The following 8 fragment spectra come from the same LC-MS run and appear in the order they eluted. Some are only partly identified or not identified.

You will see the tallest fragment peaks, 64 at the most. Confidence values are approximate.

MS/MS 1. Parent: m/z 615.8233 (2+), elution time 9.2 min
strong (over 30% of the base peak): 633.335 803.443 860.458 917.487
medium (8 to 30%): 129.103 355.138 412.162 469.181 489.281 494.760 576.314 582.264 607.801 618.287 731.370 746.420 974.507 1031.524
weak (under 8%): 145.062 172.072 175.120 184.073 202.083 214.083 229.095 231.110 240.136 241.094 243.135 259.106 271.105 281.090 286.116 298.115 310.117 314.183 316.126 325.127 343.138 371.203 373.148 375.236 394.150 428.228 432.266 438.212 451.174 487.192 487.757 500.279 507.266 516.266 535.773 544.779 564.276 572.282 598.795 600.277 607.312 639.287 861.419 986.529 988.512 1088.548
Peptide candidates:
* LEKELGEAEGR, probability 0.90
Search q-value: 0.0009; Measured neutral mass: 1229.632 Da
Marked peaks:
y7	731.370
y9 2+	494.760
y6	618.287
y1	175.120
b4	500.279
y9	988.512
y6-H2O	600.277
p-NH3 2+	607.312
b2	243.135

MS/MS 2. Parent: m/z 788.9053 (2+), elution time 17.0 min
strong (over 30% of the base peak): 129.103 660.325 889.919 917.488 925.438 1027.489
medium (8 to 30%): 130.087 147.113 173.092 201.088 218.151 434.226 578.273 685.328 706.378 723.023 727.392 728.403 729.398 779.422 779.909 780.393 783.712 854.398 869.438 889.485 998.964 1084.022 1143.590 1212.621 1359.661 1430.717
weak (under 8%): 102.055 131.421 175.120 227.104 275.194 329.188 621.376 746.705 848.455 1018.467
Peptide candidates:
* LRESFNGLPESEAK, probability 0.90
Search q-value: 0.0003; Measured neutral mass: 1575.796 Da
Marked peaks:
b8	917.488
y6	660.325
y1-H2O	129.103
y2	218.151
p-NH3 2+	780.393
p-H2O 2+	779.909
b12	1359.661
y4	434.226
b13	1430.717
y1	147.113
b10	1143.590
b11-H2O	1212.621
y1-NH3	130.087
y3-H2O	329.188
immonium E	102.055

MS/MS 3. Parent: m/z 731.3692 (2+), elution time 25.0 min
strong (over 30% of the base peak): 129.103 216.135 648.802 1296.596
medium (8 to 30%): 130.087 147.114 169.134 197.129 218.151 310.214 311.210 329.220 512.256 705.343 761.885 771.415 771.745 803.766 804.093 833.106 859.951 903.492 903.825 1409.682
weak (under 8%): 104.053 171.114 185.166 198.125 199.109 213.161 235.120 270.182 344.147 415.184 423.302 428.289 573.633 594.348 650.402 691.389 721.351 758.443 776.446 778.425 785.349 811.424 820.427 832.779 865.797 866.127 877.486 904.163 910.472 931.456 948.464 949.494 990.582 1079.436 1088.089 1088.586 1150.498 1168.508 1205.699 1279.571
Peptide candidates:
* VEDAVQVGDMISAK, probability 0.90
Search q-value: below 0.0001; Measured neutral mass: 1460.724 Da
Marked peaks:
y1-H2O	129.103
y1	147.114
y2	218.151
y1-NH3	130.087
b4	415.184
y8	820.427
y9-NH3	931.456
b3	344.147
immonium M	104.053

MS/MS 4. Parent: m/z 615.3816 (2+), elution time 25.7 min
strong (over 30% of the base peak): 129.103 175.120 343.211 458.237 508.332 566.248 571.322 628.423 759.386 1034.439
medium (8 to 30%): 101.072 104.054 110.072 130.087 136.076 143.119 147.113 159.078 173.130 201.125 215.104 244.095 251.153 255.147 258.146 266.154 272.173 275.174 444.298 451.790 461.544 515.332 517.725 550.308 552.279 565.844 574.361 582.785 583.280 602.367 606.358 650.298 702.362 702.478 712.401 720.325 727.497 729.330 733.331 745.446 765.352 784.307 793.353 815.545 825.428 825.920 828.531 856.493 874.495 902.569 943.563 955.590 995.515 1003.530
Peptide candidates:
* VDLSLKSLVQK, probability 0.99
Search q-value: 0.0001; Measured neutral mass: 1228.749 Da
Marked peaks:
y9 2+	508.332
y1-H2O	129.103
y8	902.569
y1	147.113
immonium Q	101.072
y5	574.361
y10 2+	565.844
y8 2+	451.790
b9	955.590
y1-NH3	130.087
b2	215.104
y7	815.545
y2	275.174
y2-NH3	258.146
Probably co-isolated: IHDTEHWDPPATGAGIGMIDAPR (4+, m/z 615.05): y1 175.120, b2 251.153, y2 272.173, y3 343.211, y4 458.237, y5 571.322, y6 702.362, b6 733.331, y7 759.386, b8 1034.439

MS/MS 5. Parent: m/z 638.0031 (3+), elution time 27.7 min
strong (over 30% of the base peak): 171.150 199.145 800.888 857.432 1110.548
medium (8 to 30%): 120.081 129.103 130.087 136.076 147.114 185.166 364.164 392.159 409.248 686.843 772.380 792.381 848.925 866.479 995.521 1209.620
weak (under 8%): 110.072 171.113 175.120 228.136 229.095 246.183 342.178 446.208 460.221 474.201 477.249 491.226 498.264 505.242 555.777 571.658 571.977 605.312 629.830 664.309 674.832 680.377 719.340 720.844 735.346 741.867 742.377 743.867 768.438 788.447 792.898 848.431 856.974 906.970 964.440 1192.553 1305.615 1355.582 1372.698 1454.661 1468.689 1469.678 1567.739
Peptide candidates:
* VVIGGNYVDESVRDYVK, probability 0.99
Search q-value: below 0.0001; Measured neutral mass: 1910.987 Da
Marked peaks:
a2	171.150
y15 2+	857.432
y14 2+	800.888
b2	199.145
y9	1110.548
y10	1209.620
y1	147.114
y13 2+	772.380
y1-H2O	129.103
immonium Y	136.076
y8	995.521
int(GGNY)	392.159
y7	866.479
y1-NH3	130.087
y3	409.248
y14-NH3 2+	792.381
y11 2+	686.843
y15-NH3 2+	848.925
y10 2+	605.312
y16 2+	906.970
y2	246.183
y5	680.377
y12 2+	743.867
int(GGN)	229.095
y15-H2O 2+	848.431
y9 2+	555.777
int(IG)	171.113
int(IGG)	228.136
y8 2+	498.264
int(IGGN)	342.178

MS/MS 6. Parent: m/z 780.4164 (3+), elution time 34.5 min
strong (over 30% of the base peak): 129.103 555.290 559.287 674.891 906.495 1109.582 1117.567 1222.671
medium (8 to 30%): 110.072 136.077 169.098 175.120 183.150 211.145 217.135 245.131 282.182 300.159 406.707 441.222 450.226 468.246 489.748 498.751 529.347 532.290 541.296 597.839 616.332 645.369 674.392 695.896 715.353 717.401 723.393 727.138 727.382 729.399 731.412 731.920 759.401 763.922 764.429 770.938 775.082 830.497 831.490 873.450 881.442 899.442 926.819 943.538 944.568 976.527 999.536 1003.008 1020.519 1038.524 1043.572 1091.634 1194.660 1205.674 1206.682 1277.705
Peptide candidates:
* PFNRAEPSPLLPFNDDLALGR, probability 0.99
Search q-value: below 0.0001; Measured neutral mass: 2338.227 Da
Marked peaks:
y10	1117.567
y10 2+	559.287
b10 2+	555.290
b11	1222.671
b10	1109.582
y8	873.450
b9 2+	498.751
b8	899.442
b8 2+	450.226
b8-H2O	881.442
b9-H2O 2+	489.748
b6	715.353
y1	175.120
y9	1020.519
int(PL-CO)	183.150
int(PL)	211.145
a2	217.135
y5	529.347
y7	759.401
b2	245.131
b8-H2O 2+	441.222
int(DLA)	300.159
b7 2+	406.707

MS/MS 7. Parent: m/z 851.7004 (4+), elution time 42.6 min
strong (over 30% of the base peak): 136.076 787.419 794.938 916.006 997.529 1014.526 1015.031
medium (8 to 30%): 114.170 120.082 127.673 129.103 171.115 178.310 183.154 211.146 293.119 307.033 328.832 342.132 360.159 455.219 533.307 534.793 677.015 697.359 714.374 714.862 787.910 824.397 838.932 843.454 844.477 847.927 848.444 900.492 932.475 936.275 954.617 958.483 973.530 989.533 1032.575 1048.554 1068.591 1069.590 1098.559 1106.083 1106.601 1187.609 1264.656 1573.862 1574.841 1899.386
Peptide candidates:
* DAEHILDEIGITVNKNTIPFDPAGPNVTSGIR, probability 0.60
Measured neutral mass: 3402.772 Da
Marked peaks:
immonium F	120.082
y11 isotope	1069.590
b17 2+	932.475
y11	1068.591
y14 2+	714.374
y9	900.492
y8	843.454
y11 2+	534.793
y5	533.307

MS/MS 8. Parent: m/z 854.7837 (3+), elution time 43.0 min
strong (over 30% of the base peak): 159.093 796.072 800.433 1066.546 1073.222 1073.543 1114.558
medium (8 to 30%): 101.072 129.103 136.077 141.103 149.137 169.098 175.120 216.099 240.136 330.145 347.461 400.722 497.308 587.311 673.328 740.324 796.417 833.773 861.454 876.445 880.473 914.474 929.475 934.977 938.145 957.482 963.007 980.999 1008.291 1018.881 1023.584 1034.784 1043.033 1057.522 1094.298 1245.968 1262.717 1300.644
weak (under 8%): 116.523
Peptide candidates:
* LIGNVIADLNPAAWGQEPTGEAAVR, probability 0.90
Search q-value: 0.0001; Measured neutral mass: 2561.329 Da
Marked peaks:
y8	800.433
immonium W	159.093
y11	1114.558
b10	1023.584
y9	929.475
y10	1057.522
y1	175.120
y12	1300.644
y8 2+	400.722
b5	497.308
immonium Q	101.072
b13	1262.717
int(PAA)	240.136

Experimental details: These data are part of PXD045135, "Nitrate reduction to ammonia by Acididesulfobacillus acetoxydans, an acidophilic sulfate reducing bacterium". The analysed material came from Acididesulfobacillus acetoxydans. Recorded for this sample: strain: DSM 29876; material: cells; medium: anoxic basal medium with glycerol and yeast extract; time: mid-exponential phase; treatment: sulfate as electron acceptor (20 mM sulfate). Enzyme: trypsin. The instrument in this experiment was Orbitrap Exploris 480; ions were fragmented by HCD.